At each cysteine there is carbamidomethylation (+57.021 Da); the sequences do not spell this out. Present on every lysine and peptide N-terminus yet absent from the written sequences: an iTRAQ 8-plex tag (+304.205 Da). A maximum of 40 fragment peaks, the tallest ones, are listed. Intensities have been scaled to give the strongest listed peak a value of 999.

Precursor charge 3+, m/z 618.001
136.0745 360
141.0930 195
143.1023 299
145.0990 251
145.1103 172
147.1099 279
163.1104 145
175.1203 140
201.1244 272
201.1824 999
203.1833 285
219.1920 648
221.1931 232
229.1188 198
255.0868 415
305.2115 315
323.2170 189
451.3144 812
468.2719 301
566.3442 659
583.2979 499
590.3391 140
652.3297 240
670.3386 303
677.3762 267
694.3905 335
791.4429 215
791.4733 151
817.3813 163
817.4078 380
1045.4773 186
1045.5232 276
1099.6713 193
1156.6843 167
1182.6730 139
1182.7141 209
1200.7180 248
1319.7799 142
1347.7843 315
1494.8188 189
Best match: YN(deam)SFIDLQDK
Reliability: 99%
Modified residues: deamidation on N2 | Elemental formula: C70[13C]14H130N18[15N]2O26 | Calculated mass: 1850.9876 Da | Cleavages seen: 8 of 9 | Neutral mass: 1850.981 Da
Interpreted peaks:
451.3144: y1
566.3442: y2
694.3905: y3
1182.6730: y7
468.2719: b1
583.2979: b2
670.3386: b3
817.4078: b4
1045.5232: b6
677.3762: y3-NH3
652.3297: b3-H2O
136.0745: imm. Y
305.2115: whole tag

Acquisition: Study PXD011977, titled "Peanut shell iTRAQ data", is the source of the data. The sample material stems from Arachis hypogaea. Recorded for this sample: run type: fraction series; material: shell; extract: high-pH reversed-phase peptide fraction; itraq channels: mixed treatment conditions. The digesting enzyme was trypsin. MS/MS acquired on TripleTOF 5600.